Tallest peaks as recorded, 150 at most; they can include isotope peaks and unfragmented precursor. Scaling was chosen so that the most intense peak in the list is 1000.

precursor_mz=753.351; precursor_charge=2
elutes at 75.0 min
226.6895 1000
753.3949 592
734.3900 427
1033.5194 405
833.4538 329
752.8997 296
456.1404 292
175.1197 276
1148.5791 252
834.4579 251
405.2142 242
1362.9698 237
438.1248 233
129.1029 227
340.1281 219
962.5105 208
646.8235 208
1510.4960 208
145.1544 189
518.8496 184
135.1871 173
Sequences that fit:
* QNDDAEVSLMEVR (99%)
Molecular formula: C60H100N18O25S; Calculated mass: 1504.6828 Da; Explained intensity: 41%; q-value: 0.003; Taxon: Homo sapiens; Peptide ends: one end was not made by the enzyme; Order not shown by the fragments: Q1-D3, S8-V12
Peaks accounted for:
* 175.1197 = y(1)
* 734.3900 = y(6)
* 833.4538 = y(7)
* 962.5105 = y(8)
* 1033.5194 = y(9)
* 1148.5791 = y(10)
* 340.1281 = b(3)-18
* 456.1404 = b(4)-17
* 834.4579 = y(7) iso1

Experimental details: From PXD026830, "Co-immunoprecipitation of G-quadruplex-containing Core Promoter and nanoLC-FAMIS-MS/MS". Sample from Homo sapiens. Sample details: strain: HEK293T; material: nuclear extract; extract: pull-down with biotinylated G4-containing core promoter DNA; treatment: TMPyP4; dose: 20 µM. Digest: trypsin. Precursors were fragmented using HCD; instrument: Orbitrap Exploris 480.